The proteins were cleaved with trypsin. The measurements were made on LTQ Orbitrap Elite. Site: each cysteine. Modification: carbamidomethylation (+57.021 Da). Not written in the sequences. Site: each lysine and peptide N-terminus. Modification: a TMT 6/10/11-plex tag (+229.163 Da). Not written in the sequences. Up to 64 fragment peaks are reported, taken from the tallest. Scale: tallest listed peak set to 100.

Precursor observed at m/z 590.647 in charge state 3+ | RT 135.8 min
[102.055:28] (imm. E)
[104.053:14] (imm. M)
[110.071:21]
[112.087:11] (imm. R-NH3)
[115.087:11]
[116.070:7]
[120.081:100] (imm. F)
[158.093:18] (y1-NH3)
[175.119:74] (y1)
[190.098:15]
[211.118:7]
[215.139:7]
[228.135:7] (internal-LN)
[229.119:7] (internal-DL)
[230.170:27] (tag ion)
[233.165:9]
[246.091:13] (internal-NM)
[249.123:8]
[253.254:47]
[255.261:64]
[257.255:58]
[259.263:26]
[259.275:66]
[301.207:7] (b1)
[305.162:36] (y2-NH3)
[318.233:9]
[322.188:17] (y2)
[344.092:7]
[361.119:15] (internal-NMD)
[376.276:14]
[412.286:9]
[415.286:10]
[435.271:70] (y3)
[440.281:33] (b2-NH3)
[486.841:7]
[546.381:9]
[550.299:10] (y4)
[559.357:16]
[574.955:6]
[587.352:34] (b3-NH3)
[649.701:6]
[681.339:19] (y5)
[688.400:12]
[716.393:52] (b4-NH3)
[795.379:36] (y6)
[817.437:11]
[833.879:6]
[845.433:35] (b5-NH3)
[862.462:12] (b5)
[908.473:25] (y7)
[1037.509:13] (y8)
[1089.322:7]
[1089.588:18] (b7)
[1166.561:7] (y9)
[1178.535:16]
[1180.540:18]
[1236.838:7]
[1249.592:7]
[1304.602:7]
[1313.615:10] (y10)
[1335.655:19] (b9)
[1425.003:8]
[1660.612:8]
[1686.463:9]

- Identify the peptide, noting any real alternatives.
  ARFEELNMDLFR 99%